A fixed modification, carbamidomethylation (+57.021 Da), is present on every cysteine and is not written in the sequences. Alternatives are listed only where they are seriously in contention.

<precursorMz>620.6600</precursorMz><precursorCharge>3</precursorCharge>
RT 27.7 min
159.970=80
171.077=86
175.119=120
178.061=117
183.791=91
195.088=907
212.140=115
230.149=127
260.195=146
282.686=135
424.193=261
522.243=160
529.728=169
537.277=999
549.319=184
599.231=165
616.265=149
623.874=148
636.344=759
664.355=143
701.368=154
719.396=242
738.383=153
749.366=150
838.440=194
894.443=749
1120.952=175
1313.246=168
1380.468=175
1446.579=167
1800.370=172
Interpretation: HGTQLVTTKTEDTSTLK
P(correct): 0.99
Mods: none
Chemical formula: C78H134N22O30
Calculated mass: 1858.9636 Da
Cleavages seen: 9 of 16
Measured neutral mass: 1858.958 Da
Residues the ladder does not order: H1-G2, T3-Q4, T10-E11, T13-T15, L16-K17
Marked peaks: 195.088 b2 | 212.140 int TK-H2O | 230.149 int TK | 260.195 y2 | 424.193 b4 | 537.277 b5 | 549.319 y5 | 636.344 b6 | 664.355 y6 | 838.440 b8 | 894.443 y8

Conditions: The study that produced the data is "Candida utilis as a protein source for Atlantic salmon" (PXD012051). The material is from Salmo salar. Conditions of this sample: material: blood plasma. Enzyme used for proteolysis: trypsin. Data were collected on Q Exactive.